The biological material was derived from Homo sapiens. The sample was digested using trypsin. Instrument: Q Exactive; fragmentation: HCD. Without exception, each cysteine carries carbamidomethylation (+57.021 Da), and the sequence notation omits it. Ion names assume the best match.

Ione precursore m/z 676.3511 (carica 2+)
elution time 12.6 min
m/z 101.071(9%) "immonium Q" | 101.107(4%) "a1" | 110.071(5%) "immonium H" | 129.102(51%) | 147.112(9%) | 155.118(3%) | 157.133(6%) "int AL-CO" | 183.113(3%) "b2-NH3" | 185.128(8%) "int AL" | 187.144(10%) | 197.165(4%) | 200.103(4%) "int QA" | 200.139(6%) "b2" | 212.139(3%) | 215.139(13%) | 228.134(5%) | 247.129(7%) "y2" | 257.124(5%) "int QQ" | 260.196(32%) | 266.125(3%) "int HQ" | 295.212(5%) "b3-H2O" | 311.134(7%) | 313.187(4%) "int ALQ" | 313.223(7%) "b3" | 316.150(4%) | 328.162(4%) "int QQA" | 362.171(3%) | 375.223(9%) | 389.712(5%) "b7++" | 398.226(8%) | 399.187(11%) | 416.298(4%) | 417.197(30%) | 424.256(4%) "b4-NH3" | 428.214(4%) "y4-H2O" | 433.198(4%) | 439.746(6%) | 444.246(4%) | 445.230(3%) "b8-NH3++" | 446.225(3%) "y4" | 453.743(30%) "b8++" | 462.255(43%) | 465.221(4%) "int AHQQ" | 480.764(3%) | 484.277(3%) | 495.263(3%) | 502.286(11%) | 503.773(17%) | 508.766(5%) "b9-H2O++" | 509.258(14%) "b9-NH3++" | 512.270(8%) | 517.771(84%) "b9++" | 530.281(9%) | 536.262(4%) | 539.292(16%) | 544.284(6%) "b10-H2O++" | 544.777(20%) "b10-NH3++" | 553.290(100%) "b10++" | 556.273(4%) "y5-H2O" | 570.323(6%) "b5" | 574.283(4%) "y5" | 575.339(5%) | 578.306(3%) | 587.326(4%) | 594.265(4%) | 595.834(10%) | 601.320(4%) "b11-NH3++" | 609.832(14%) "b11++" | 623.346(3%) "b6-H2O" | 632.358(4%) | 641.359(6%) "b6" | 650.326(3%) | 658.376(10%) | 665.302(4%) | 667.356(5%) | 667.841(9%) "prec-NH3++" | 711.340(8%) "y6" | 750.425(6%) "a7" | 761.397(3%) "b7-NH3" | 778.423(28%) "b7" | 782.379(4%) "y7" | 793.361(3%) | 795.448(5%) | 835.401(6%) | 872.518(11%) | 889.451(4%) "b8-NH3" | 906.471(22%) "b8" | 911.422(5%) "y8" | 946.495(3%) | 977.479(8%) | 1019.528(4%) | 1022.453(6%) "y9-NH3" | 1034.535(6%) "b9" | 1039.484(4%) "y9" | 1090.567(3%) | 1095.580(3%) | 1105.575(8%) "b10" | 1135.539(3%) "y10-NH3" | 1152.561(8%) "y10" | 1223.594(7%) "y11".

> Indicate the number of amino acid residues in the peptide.
It contains 12 residues.

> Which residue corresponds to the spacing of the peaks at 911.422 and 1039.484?
The observed gap, 128.062, agrees with the residue mass of glutamine (Q), 128.059.

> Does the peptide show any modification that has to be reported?
No, nothing to report.

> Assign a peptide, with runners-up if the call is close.
KALQEAHQQALD 99%

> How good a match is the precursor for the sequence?
By calculation the m/z is 676.3519, which means an error of -1.1 ppm.

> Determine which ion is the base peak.
The signal at m/z 553.290 corresponds to b10++, namely the first 10 residues (KALQEAHQQA), charge 2+.